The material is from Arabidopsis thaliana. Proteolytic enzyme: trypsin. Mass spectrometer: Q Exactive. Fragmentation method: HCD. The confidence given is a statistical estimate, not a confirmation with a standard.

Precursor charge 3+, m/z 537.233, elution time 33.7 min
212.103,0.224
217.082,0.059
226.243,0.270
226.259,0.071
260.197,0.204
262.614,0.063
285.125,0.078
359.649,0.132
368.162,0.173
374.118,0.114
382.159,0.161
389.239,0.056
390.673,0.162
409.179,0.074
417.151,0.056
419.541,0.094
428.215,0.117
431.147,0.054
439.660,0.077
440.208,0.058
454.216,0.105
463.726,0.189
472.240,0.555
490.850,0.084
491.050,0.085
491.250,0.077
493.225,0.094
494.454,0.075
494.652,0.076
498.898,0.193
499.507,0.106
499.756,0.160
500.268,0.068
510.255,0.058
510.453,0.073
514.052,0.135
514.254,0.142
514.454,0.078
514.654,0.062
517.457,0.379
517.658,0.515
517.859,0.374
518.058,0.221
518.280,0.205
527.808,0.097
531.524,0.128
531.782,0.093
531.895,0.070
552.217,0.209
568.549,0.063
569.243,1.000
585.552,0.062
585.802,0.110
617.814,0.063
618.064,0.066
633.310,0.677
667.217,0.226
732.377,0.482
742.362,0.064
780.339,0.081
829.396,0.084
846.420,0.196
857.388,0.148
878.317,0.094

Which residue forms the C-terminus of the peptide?
That is lysine (K).

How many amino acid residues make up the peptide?
A total of 13 residues.

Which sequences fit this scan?
1) DNRS[Phospho]NPNVDEELK (confidence 0.99)

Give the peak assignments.
- 260.20: y2
- 389.24: y3
- 518.28: y4
- 633.31: y5
- 732.38: y6
- 846.42: y7
- 472.24: y8^2+
- 667.22: b5
- 878.32: b7
- 439.66: b7^2+
- 500.27: y4-18
- 829.40: y7-17
- 463.73: y8-17^2+
- 569.24: b5-98
- 285.13: b5-98^2+
- 780.34: b7-98
- 390.67: b7-98^2+
- 431.15: b7-17^2+
- 440.21: b8-98^2+
- 212.10: int NP
- 374.12: int DEE

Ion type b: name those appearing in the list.
b5 and b7.

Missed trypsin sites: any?
1 altogether: after R3.

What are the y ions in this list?
y2, y3, y4, y5, y6, y7 and y8.